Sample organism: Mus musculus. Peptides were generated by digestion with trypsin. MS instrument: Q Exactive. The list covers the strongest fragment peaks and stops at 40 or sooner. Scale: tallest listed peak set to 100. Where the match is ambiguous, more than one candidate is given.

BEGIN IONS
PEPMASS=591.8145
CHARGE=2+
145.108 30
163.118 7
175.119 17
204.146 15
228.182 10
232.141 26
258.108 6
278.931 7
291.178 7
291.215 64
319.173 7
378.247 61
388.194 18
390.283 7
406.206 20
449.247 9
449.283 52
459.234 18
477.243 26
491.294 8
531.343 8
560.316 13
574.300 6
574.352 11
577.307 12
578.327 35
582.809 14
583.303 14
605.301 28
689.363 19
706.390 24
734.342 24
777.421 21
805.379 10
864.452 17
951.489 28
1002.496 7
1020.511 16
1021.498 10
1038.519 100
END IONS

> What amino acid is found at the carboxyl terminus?
Lysine, K.

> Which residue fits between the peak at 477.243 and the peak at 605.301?
The spacing of 128.058 matches glutamine (Q), whose residue mass is 128.059.

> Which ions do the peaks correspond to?
291.215 y1 | 378.247 y2 | 449.283 y3 | 578.327 y4 | 706.390 y5 | 777.421 y6 | 864.452 y7 | 951.489 y8 | 232.141 b1 | 319.173 b2 | 406.206 b3 | 477.243 b4 | 605.301 b5 | 734.342 b6 | 805.379 b7 | 560.316 y4-18 | 689.363 y5-17 | 388.194 b3-18 | 459.234 b4-18 | 204.146 a1 | 291.178 a2 | 449.247 a4 | 577.307 a5 | 582.809 prec-18^2 | 583.303 prec-17^2 | 258.108 int(QE) | 145.108 intact tag

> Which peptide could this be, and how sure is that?
[+144.1021]-SSSAQEASK[+144.1021]
Confidence: almost certain

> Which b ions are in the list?
b1, b2, b3, b4, b5, b6 and b7.